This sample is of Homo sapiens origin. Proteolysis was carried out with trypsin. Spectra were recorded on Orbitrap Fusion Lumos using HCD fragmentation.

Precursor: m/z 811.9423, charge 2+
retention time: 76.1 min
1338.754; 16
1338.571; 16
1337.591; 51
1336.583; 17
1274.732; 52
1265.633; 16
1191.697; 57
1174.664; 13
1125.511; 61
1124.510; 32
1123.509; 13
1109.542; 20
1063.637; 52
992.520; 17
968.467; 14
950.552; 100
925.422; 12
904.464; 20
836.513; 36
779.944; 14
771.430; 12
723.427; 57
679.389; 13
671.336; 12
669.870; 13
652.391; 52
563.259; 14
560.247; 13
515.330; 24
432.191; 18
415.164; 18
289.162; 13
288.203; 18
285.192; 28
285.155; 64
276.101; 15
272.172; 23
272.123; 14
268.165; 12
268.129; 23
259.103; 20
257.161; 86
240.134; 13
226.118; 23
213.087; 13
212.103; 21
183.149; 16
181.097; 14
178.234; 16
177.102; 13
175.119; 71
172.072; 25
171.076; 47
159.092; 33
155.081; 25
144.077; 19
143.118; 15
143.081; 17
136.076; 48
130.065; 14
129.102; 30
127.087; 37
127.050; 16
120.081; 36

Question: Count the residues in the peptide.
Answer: The peptide has 13 residues.

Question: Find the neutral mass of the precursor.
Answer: By the relation M = (m/z − 1.00728) × 2, M is 1621.870 Da.

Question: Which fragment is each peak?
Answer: 175.119: y1, 288.203: y2, 515.330: y4, 652.391: y5, 723.427: y6, 836.513: y7, 950.552: y8, 1063.637: y9, 1191.697: y10, 669.870: y11²⁺, 172.072: b1, 285.155: b2, 432.191: b3, 560.247: b4, 1174.664: y10-NH3, 1274.732: y11-CH4SO, 268.129: b2-NH3, 415.164: b3-NH3, 144.077: a1, 257.161: a2, 779.944: prec-CH4SO²⁺, 276.101: internal M(+15.99)Q

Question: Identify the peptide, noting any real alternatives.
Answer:
1. (+57.02)-NLM(+15.99)QLNLAHNILR | 0.85